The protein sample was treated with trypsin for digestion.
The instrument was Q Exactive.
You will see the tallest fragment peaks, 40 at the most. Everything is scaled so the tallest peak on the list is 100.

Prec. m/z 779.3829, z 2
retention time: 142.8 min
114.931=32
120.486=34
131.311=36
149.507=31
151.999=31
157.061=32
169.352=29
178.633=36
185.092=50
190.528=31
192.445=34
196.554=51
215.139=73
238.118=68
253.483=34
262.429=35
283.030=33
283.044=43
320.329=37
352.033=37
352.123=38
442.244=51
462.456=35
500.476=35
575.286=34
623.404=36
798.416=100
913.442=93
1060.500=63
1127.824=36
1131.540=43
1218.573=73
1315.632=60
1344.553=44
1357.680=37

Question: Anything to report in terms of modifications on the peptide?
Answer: No modifications to list.

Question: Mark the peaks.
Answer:
| m/z | ion |
|---|---|
| 215.139 | a2 |
| 798.416 | y6 |
| 913.442 | y7 |
| 1060.500 | y8 |
| 1131.540 | y9 |
| 1218.573 | y10 |
| 1315.632 | y11 |

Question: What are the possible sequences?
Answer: ELPSAFDFVEFTR [99%]

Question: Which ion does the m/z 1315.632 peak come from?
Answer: Identity of m/z 1315.632: y11 - the last 11 residues (PSAFDFVEFTR), charge 1+.

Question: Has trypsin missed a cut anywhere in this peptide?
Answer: It has none.

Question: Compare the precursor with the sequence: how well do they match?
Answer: The calculated m/z is 779.3828, so the error is +0.1 ppm.

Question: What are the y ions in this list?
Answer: y6, y7, y8, y9, y10 and y11.